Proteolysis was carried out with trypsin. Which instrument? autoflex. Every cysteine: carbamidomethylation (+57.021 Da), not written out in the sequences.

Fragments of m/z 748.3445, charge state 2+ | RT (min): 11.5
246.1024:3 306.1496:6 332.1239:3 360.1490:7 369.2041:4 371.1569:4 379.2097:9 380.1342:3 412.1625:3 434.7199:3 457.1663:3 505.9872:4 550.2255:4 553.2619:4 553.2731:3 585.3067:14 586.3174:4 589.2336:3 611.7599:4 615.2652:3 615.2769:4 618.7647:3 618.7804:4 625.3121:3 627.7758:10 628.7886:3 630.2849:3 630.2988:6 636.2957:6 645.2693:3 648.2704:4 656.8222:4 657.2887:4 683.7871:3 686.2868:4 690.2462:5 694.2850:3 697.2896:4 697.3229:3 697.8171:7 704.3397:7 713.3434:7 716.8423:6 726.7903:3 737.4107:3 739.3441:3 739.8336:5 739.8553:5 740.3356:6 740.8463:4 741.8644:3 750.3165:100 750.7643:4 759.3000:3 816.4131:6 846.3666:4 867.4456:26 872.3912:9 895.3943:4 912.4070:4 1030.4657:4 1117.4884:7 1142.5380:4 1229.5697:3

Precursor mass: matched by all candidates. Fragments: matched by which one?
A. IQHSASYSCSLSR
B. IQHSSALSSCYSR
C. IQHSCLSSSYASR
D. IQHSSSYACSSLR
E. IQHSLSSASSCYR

Which one? B, IQHSSALSSCYSR. Looking at matched b and y ions, we get 5 for A, 8 for B, 5 for C, 5 for D and 4 for E.

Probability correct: 0.99
Labelled peaks: [(627.7758, "y11 2+"), (379.2097, "b3"), (872.3912, "y7"), (1117.4884, "y10"), (740.3356, "parent-NH3 2+ iso1"), (739.8336, "parent-NH3 2+"), (1030.4657, "y9"), (618.7804, "y11-H2O 2+"), (369.2041, "b7 2+"), (371.1569, "y6-H2O 2+"), (759.3000, "y6"), (739.3441, "parent-H2O 2+"), (553.2731, "b5")]